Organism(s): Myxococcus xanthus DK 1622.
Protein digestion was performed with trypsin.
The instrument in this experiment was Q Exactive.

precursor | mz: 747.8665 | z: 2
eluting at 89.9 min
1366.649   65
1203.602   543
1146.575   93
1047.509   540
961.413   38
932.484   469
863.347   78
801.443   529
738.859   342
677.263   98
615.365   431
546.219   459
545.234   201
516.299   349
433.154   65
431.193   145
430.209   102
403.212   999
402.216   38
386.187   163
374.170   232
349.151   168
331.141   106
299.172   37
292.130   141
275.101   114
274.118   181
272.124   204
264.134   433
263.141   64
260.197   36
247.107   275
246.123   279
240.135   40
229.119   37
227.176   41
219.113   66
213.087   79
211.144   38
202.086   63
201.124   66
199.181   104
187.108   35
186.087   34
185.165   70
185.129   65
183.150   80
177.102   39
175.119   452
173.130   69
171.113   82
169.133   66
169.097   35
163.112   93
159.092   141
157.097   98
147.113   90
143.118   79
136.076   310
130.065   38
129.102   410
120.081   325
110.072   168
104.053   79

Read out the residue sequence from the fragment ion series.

The precursor m/z of 747.8665 at charge 2+ translates to a neutral mass of 1493.718 Da.

For the y series, read from the C-terminus and start from water plus a proton (19.018):
y1 175.119: +156.101 = R
y3 403.212: +228.093 = a gap that fits D + L/I, or E + V, or M + P, or N + N (order open)
y4 516.299: +113.087 = L/I
y5 615.365: +99.066 = V
y6 801.443: +186.078 = W
y7 932.484: +131.041 = M
y8 1047.509: +115.025 = D
y9 1146.575: +99.066 = V
y10 1203.602: +57.027 = G
Final y -> MH+: 291.12 = a gap that fits Q + Y (order open)

For the b series, read from the N-terminus and start from a proton (1.007):
b2 292.130: +291.123 = a gap that fits Q + Y (order open)
b3 349.151: +57.021 = G

Result: (291.123 Da)GVDMWVL(228.093 Da)R, incomplete where a mass is shown. L = Leu or Ile.

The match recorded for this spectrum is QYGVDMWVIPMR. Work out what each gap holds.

QY weighs 291.122, for the gap of 291.123.
PM weighs 228.093, for the gap of 228.093.
The peptide's calculated mass is 1493.716 Da.

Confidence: almost certain
Peaks accounted for:
  104.053 imm M
  129.102 int GV-CO
  136.076 imm Y
  157.097 int GV
  159.092 imm W
  175.119 y1
  183.150 int IP-CO
  211.144 int IP
  264.134 a2
  272.124 int GVD
  274.118 b2-H2O
  275.101 b2-NH3
  292.130 b2
  331.141 b3-H2O
  349.151 b3
  386.187 y3-NH3
  403.212 y3
  430.209 b4-H2O
  431.193 b4-NH3
  433.154 int DMW
  516.299 y4
  545.234 b5-H2O
  546.219 b5-NH3
  615.365 y5
  677.263 b6-NH3
  738.859 prec-H2O 2+
  801.443 y6
  863.347 b7-NH3
  932.484 y7
  1047.509 y8
  1146.575 y9
  1203.602 y10